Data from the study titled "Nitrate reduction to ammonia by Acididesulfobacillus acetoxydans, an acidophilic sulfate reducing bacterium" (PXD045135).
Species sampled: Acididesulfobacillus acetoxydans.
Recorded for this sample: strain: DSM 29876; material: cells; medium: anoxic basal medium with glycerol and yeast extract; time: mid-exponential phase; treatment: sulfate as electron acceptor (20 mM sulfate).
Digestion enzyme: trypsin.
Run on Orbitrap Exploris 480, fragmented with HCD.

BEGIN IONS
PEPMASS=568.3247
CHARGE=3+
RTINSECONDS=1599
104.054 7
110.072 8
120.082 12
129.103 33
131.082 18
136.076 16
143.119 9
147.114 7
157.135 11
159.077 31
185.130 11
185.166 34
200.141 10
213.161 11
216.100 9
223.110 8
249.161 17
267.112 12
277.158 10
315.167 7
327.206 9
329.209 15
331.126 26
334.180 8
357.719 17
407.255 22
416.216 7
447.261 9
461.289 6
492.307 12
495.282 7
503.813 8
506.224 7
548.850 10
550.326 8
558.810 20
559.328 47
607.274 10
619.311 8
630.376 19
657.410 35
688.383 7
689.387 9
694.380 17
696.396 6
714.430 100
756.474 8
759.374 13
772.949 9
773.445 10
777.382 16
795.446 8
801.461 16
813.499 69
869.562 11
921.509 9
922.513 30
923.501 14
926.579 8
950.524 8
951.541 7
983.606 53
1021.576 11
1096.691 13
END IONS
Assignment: TGGDIYIGIVGPVRTGK (0.99)
PTMs: none
Elemental formula: C76H127N21O23
Monoisotopic mass: 1701.9414 Da
Mass error: +6.4 ppm
Share of listed intensity explained: 66%
Taxon: Acididesulfobacillus acetoxydans
Order not fixed by the main ion series: P12-V13, R14-G16
Ions assigned: 129.103 y_1-H2O, 131.082 a_2, 136.076 imm. Y, 147.114 y_1, 159.077 b_2, 185.166 int(IV-CO), 213.161 int(IV), 216.100 b_3, 249.161 int(IY-CO), 277.158 int(IY), 327.206 int(GIVG), 329.209 y_6(2+), 331.126 b_4, 334.180 int(YIG), 357.719 y_7(2+), 407.255 y_8(2+), 447.261 int(IYIG), 461.289 y_4, 492.307 y_10(2+), 548.850 y_11(2+), 607.274 b_6, 630.376 y_12(2+), 657.410 y_6, 714.430 y_7, 759.374 b_8-H2O, 772.949 y_15(2+), 773.445 y_15(2+)+i, 777.382 b_8, 801.461 y_16(2+), 813.499 y_8, 926.579 y_9, 983.606 y_10, 1096.691 y_11